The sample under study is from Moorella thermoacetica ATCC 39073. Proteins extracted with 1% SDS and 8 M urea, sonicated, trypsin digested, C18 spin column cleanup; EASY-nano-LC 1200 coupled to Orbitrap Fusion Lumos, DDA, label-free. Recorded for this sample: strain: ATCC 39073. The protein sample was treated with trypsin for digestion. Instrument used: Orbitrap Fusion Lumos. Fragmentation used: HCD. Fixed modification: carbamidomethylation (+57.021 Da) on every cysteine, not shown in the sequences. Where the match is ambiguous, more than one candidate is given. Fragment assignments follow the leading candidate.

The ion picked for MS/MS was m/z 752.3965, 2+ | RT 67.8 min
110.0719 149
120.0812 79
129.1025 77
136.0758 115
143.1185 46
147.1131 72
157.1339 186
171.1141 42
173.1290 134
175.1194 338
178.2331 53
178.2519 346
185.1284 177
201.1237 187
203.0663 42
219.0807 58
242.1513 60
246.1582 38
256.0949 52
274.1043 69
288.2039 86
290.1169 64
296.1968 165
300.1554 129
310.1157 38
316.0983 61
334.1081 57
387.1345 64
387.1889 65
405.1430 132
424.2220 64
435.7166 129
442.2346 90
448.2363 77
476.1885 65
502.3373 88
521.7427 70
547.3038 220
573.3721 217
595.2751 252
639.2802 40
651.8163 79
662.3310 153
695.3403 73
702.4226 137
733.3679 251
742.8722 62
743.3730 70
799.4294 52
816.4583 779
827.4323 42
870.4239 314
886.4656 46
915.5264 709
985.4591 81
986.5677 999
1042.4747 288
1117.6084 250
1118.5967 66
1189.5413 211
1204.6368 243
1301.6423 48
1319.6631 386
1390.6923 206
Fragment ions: y1 (175.1194) | y2 (288.2039) | y4 (502.3373) | y5 (573.3721) | y6 (702.4226) | y7 (816.4583) | y8 (915.5264) | y9 (986.5677) | y10 (1117.6084) | y11 (1204.6368) | y12 (1319.6631) | y13 (1390.6923) | b2 (185.1284) | b3 (300.1554) | b4 (387.1889) | y7-NH3 (799.4294) | y12-H2O (1301.6423) | y12-NH3²⁺ (651.8163) | a2 (157.1339) | internal AV-CO (143.1185) | internal AV (171.1141) | internal DS (203.0663) | internal SM (219.0807) | internal ADS-H2O (256.0949) | internal ADS (274.1043) | internal SMA (290.1169) | internal DSM-H2O (316.0983) | internal DSM (334.1081) | internal ADSM (405.1430)
Likeliest peptide: IADSMAVNEATILR [0.99]
Modifications: none | Chemical formula: C63H110N18O22S | Monoisotopic mass: 1502.7763 Da | Matched intensity: 58% | Bond coverage: 12 of 13 | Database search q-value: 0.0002 | Measured neutral mass: 1502.778 Da | Specificity: one end was not made by the enzyme